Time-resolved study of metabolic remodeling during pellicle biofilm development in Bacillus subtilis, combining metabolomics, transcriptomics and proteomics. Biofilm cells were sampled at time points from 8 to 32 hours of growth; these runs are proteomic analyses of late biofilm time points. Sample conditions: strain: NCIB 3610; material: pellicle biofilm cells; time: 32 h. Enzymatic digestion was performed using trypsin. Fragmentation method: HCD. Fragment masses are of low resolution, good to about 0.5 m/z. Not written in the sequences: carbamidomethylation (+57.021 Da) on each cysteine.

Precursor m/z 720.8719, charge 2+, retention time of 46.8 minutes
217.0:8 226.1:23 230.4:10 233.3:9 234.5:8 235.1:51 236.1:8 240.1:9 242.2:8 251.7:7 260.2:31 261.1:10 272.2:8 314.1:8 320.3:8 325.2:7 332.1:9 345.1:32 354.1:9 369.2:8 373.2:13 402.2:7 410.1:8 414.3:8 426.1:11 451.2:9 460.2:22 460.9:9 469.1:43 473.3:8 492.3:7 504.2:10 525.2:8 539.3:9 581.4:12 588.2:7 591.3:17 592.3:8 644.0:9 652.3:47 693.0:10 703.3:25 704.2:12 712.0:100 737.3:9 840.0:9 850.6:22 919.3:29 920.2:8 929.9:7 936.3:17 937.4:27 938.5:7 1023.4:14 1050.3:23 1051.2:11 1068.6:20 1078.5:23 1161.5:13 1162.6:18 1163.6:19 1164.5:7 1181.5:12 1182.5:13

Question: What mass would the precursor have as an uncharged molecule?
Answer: The neutral mass is 1439.729 Da, from (m/z − 1.00728) × 2.

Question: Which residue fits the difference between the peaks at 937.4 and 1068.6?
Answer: They sit 131.2 apart, and that matches methionine (M) (residue mass 131.0).

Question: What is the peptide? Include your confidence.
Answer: HPQQDMISMLLK (99%)

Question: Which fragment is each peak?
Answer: 217.0 = b2-18, 235.1 = b2, 242.2 = y2-18, 260.2 = y2, 345.1 = b3-18, 369.2 = b6^2+, 373.2 = y3, 469.1 = b8^2+, 473.3 = b4-18, 504.2 = y4, 588.2 = b5-18, 591.3 = y5, 592.3 = y5 13C, 652.3 = y11^2+, 712.0 = prec-18^2+, 737.3 = b6, 937.4 = b8, 938.5 = b8 13C, 1068.6 = b9, 1078.5 = y9, 1181.5 = b10

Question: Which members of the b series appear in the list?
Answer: b2, b6, b8, b9 and b10.

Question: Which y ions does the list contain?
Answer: y2, y3, y4, y5, y9 and y11.